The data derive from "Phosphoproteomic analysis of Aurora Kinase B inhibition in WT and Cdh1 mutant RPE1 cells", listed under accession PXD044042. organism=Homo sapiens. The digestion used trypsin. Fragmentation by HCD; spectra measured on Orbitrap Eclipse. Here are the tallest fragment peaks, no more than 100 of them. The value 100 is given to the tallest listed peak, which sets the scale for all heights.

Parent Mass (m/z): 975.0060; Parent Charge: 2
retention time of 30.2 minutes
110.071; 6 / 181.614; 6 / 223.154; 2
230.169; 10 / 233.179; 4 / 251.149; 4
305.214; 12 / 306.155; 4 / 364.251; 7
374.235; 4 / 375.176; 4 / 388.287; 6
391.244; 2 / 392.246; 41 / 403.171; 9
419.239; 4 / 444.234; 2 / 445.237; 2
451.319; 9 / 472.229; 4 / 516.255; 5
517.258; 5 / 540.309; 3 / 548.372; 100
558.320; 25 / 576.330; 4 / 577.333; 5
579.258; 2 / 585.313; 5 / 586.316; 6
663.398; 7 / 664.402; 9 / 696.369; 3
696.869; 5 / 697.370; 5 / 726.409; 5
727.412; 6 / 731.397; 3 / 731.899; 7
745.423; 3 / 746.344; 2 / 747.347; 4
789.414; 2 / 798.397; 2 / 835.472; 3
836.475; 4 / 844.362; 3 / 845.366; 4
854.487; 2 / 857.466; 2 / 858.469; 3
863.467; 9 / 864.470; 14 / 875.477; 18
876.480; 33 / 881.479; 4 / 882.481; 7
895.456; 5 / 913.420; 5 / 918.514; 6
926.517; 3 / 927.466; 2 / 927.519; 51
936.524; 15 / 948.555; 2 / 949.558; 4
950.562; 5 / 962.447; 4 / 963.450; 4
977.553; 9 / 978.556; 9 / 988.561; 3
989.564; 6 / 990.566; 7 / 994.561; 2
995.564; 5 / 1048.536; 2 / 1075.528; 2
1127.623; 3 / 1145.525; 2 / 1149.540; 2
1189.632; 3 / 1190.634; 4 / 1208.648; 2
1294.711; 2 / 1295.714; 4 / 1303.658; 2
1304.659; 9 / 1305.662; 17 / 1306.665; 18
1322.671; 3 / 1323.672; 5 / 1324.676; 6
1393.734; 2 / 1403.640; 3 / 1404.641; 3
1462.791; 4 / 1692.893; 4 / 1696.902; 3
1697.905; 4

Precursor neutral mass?
1947.997 Da, found by subtracting 1.00728 from the m/z and multiplying the difference by 2.

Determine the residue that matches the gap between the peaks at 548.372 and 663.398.
Difference 115.026, in line with aspartate (D) (residue mass 115.027).

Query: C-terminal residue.
Residue: lysine (K).

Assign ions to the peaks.
110.071 → immonium H
305.214 → intact tag
306.155 → internal-PAH
364.251 → a1
392.246 → b1
419.239 → internal-PAHL
451.319 → y1
548.372 → y2
558.320 → b3-H3PO4
663.398 → y3
726.409 → b5-H3PO4
857.466 → y5-H2O
863.467 → b6-H3PO4
875.477 → y5
988.561 → y6
1303.658 → b10-H3PO4

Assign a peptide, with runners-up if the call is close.
[TMTpro]-SPS[Phospho]PAHLPDDPK[TMTpro] (95%)

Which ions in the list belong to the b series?
b1.